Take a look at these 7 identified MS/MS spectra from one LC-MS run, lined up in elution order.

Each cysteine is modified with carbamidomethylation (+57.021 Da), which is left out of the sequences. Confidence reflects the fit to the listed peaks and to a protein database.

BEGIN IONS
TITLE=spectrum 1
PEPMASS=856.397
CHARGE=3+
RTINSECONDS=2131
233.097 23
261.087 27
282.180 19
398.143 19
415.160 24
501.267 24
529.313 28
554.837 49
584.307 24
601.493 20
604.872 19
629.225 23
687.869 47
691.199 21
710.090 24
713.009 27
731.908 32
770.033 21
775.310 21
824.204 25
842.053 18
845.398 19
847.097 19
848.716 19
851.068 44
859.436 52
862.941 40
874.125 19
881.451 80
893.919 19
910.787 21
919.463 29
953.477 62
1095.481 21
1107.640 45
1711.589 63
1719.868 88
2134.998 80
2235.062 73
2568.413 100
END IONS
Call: EMATDNWETDPYLSNTVAPEKR
ID confidence: very likely
Other candidates: none in contention
Species: Caulobacter vibrioides
Precursor neutral mass: 2566.169 Da
Fragment ions: 233.097 is a2, 261.087 is b2, 415.160 is b4-H2O, 501.267 is y9^2, 529.313 is y4, 687.869 is y12^2, 953.477 is y16^2, 1719.868 is y15, 2134.998 is y18

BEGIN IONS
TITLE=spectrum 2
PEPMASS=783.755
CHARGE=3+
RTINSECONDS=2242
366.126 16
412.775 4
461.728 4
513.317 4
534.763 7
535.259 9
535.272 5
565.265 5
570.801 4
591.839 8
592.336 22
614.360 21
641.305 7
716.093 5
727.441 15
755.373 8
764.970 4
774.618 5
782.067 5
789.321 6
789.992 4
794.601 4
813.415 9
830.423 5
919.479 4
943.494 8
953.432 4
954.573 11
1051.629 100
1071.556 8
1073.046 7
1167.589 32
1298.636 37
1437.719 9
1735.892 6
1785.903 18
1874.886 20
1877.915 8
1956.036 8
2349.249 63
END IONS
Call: FKDQGVHANAVMPGGILTPLQR
ID confidence: very likely
Other candidates: none in contention
Species: Caulobacter vibrioides
Precursor neutral mass: 2348.243 Da
Fragment ions: 513.317 is y4, 534.763 is b10^2, 591.839 is y11^2, 614.360 is y5, 641.305 is b12-NH3^2, 727.441 is y6, 755.373 is b15^2, 954.573 is y9, 1051.629 is y10, 1167.589 is b11, 1298.636 is b12, 1735.892 is b17, 2349.249 is p

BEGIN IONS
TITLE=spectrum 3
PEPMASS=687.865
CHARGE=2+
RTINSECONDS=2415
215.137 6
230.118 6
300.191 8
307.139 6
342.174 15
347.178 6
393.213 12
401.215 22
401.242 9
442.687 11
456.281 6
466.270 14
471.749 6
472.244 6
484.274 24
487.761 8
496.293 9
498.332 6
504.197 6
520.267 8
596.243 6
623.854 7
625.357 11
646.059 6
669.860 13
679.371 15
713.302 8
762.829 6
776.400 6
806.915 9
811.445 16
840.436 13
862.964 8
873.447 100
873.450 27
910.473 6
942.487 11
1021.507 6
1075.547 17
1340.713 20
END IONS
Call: SVLTTPLFDPER
ID confidence: very likely
Other candidates: none in contention
Species: Caulobacter vibrioides
Precursor neutral mass: 1373.715 Da
Fragment ions: 300.191 is b3, 401.215 is y3, 401.242 is b4, 484.274 is b5-H2O, 776.400 is y6, 873.447 is y7, 1075.547 is y9

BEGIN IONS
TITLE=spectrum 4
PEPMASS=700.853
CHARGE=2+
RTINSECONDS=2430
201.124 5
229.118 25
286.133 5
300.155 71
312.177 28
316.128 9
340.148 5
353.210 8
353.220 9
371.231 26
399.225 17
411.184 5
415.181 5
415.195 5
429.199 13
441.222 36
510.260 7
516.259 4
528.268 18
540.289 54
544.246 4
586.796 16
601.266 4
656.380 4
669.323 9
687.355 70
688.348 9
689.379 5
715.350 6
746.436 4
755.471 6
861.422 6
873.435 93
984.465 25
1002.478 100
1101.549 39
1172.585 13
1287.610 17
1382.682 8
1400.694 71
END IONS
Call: LDAVEWFVEHR
ID confidence: near certain
Other candidates: none in contention
Species: Caulobacter vibrioides
Precursor neutral mass: 1399.691 Da
Fragment ions: 201.124 is a2, 229.118 is b2, 300.155 is b3, 312.177 is y2, 316.128 is int EW, 371.231 is a4, 399.225 is b4, 415.181 is int DAVE, 415.195 is int VEW, 441.222 is y3, 510.260 is b5-H2O, 528.268 is b5, 540.289 is y4, 586.796 is y9^2, 687.355 is y5, 861.422 is b7, 873.435 is y6, 984.465 is y7-H2O, 1002.478 is y7, 1101.549 is y8, 1172.585 is y9, 1287.610 is y10, 1400.694 is p

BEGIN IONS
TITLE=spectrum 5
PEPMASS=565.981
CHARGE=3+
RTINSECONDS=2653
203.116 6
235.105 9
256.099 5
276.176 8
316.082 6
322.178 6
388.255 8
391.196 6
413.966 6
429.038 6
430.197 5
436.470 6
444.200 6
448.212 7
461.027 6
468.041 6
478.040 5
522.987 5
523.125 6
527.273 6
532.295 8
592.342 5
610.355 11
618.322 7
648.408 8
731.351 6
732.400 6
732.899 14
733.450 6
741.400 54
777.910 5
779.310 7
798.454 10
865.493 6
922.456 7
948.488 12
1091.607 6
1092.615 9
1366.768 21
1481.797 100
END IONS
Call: TLDFKGGLDTFLLGAK
ID confidence: very likely
Other candidates: none in contention
Species: Caulobacter vibrioides
Precursor neutral mass: 1694.921 Da
Fragment ions: 388.255 is y4, 391.196 is int DFK, 532.295 is y15^3, 610.355 is y12^2, 648.408 is y6, 732.400 is y14-H2O^2, 741.400 is y14^2, 1091.607 is y11, 1366.768 is y13, 1481.797 is y14

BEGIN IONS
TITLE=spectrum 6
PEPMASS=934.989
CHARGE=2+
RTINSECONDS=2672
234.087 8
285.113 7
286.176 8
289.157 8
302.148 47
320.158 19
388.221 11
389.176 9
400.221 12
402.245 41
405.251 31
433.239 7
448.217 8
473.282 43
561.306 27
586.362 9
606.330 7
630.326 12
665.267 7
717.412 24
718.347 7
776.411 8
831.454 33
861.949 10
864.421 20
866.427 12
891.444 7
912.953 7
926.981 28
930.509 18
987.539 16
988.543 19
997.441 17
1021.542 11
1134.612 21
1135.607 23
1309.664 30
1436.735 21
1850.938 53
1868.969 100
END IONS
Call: FTALQSSFGVNMLALNR
ID confidence: near certain
Other candidates: none in contention
Species: Caulobacter vibrioides
Precursor neutral mass: 1867.963 Da
Fragment ions: 286.176 is int TAL, 289.157 is y2, 302.148 is b3-H2O, 320.158 is b3, 400.221 is int ALQS, 402.245 is y3, 405.251 is a4, 433.239 is b4, 473.282 is y4, 561.306 is b5, 586.362 is y5, 630.326 is b6-H2O, 717.412 is y6, 718.347 is b7-NH3, 831.454 is y7, 864.421 is b8-H2O, 930.509 is y8, 987.539 is y9, 988.543 is y9+i, 1134.612 is y10, 1135.607 is y10+i, 1436.735 is y13, 1868.969 is p

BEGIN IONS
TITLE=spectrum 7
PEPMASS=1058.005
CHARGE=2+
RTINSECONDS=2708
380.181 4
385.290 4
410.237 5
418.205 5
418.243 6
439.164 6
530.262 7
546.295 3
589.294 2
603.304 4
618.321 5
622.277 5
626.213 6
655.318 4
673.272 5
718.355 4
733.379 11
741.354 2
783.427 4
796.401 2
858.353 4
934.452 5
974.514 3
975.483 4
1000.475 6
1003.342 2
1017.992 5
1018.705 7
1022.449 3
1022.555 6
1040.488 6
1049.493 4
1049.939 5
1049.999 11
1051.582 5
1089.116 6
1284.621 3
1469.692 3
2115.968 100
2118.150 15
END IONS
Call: AQADLFGQYM[Oxidation]ELWQTAAR
ID confidence: very likely
Other candidates: none in contention
Species: Caulobacter vibrioides
Precursor neutral mass: 2113.995 Da
Fragment ions: 418.243 is y4, 546.295 is y5, 974.514 is y8, 1049.493 is p-NH3^2, 1284.621 is y10, 1469.692 is y12

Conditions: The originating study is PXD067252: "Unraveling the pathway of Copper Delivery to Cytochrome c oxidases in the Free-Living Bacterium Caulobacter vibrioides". Taxon: Caulobacter vibrioides NA1000. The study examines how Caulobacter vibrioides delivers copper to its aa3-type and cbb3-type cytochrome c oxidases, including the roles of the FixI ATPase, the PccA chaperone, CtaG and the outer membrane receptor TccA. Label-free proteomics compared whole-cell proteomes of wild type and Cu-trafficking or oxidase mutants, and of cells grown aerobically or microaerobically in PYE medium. Recorded for this sample: strain: NA1000; material: whole cells. The protease here was trypsin. The instrument was timsTOF Pro.